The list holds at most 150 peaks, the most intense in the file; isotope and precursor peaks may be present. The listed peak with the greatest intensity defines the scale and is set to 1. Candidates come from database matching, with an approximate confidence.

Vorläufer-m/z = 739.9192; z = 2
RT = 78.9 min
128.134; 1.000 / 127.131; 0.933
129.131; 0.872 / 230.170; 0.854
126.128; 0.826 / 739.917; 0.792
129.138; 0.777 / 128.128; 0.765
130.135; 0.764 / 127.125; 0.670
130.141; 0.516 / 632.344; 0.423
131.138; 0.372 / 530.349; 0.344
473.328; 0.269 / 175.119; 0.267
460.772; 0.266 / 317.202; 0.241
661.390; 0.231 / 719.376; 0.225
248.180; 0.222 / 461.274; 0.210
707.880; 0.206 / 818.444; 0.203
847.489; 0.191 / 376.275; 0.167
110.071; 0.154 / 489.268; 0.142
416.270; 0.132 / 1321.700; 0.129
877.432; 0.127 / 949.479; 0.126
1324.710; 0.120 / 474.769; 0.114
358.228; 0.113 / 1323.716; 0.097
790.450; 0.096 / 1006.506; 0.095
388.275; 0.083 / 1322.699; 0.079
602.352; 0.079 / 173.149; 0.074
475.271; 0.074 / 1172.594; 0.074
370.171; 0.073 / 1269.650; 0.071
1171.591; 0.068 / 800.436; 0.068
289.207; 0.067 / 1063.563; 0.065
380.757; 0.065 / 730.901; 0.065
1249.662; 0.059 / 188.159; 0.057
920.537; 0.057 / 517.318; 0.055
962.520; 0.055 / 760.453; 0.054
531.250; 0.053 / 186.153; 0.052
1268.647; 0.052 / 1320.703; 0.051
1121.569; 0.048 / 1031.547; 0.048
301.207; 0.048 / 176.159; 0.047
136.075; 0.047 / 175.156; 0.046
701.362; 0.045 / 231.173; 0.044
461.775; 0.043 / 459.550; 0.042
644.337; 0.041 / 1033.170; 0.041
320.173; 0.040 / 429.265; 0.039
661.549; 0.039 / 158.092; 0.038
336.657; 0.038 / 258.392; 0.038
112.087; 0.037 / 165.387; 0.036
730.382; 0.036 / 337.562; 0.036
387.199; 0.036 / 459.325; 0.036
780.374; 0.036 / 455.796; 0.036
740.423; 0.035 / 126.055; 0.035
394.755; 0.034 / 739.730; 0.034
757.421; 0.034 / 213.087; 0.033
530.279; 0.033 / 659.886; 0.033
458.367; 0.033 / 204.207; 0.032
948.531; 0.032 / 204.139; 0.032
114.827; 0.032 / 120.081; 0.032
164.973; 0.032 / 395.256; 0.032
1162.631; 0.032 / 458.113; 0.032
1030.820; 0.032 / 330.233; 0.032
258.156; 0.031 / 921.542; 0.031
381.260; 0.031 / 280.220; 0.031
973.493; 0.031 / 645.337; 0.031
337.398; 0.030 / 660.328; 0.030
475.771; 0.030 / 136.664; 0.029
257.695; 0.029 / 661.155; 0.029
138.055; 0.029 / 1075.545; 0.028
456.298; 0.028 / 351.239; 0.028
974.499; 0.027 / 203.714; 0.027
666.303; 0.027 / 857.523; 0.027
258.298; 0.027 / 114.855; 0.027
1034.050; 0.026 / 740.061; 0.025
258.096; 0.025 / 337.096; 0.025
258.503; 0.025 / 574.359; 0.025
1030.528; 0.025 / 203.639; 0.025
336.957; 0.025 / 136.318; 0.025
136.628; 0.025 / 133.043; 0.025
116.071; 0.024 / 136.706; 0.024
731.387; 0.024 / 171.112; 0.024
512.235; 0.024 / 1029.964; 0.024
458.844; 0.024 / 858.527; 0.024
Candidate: [+229.1629]-SVTDSVMGPK[+229.1629]
Match probability: 99%
Mods: a TMT 6/10/11-plex tag on the N-terminus and a TMT 6/10/11-plex tag on K10 | Molecular formula: C58[13C]8H113N13[15N]2O20S | Monoisotopic mass: 1477.8216 Da | Error: +1.5 ppm | Intensity explained: 68% | Bond coverage: 9 of 9 | Protein: Apoptotic protease-activating factor 1 (Apaf1, O88879) | Order not fixed by the main ion series: none
Peak labels: 126.128 reporter, 127.125 reporter, 127.131 reporter, 128.128 reporter, 128.134 reporter, 129.131 reporter, 129.138 reporter, 130.135 reporter, 130.141 reporter, 131.138 reporter, 230.170 cleaved tag, 231.173 cleaved tag 13C, 289.207 a1, 317.202 b1, 376.275 y1, 388.275 a2, 416.270 b2, 473.328 y2, 517.318 b3, 530.349 y3, 632.344 b4, 661.390 y4, 701.362 b5-H2O, 719.376 b5, 739.917 p++, 740.423 p++ 13C, 760.453 y5, 790.450 a6, 800.436 b6-H2O, 818.444 b6, 847.489 y6, 949.479 b7, 962.520 y7, 1006.506 b8, 1063.563 y8, 1162.631 y9

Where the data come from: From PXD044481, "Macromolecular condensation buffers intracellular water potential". The sample comes from Mus musculus. Sample conditions: material: primary lung fibroblasts; tmt channels: control, hypoosmotic, hyperosmotic, low temperature, high temperature (duplicates) mixed in one run. The protein sample was treated with trypsin for digestion. Instrument = Q Exactive; fragmentation = HCD.